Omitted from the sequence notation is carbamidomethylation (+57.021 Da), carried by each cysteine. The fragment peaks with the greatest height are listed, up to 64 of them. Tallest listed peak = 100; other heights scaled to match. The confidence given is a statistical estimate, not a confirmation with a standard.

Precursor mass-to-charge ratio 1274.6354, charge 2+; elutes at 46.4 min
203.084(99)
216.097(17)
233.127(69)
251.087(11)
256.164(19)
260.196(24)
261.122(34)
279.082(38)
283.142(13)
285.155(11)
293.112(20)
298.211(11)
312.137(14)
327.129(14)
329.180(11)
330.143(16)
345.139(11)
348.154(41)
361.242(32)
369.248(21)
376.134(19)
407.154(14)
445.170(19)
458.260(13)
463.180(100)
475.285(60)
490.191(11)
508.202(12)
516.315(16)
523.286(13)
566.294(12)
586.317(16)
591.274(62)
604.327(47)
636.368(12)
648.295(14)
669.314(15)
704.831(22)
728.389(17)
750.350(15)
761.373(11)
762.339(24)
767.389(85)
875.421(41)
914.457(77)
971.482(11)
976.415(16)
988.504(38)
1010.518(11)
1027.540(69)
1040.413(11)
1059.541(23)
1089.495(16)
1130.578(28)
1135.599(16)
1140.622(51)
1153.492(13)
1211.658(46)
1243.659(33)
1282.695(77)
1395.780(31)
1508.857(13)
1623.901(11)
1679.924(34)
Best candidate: M(ox)MPYSDKGNLIAAILFYENTLK
Certainty: favoured, 70%
Other possibilities: MM(ox)PYSDKGNLIAAILFYENTLK [outside chance, 30%]
The doubt is over which residue is modified.
Observed mass: 2547.256 Da
Ion assignments (first sequence):
- 216.097: NT internal
- 233.127: PY-CO internal
- 251.087: a2
- 256.164: IAA internal
- 260.196: y2
- 261.122: PY internal
- 279.082: b2
- 285.155: GNL internal
- 293.112: YE internal
- 298.211: LIA internal
- 312.137: b3-CH4SO
- 327.129: ENT-H2O internal
- 329.180: NTL internal
- 330.143: PYS-H2O internal
- 345.139: ENT internal
- 348.154: PYS internal
- 361.242: y3
- 369.248: LIAA internal
- 376.134: b3
- 407.154: YEN internal
- 458.260: y4-NH3
- 463.180: PYSD internal
- 475.285: y4
- 508.202: YENT internal
- 586.317: y5-H2O
- 591.274: PYSDK internal
- 604.327: y5
- 648.295: PYSDKG internal
- 669.314: b12++
- 704.831: b13++
- 761.373: b14++
- 767.389: y6
- 914.457: y7
- 976.415: b9-CH4SO
- 1010.518: y8-NH3
- 1027.540: y8
- 1040.413: b9
- 1089.495: b10-CH4SO
- 1135.599: y20++
- 1140.622: y9
- 1153.492: b10
- 1211.658: y10
- 1282.695: y11
- 1395.780: y12
- 1508.857: y13
- 1679.924: y15

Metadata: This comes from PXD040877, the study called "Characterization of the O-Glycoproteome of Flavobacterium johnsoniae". The biological material was derived from Flavobacterium johnsoniae UW101. Conditions of this sample: strain: UW101; material: soluble fraction; extract: SDS-PAGE gel bands, trypsin digest. Cleaved with trypsin. Instrument for these spectra: Orbitrap Fusion Lumos.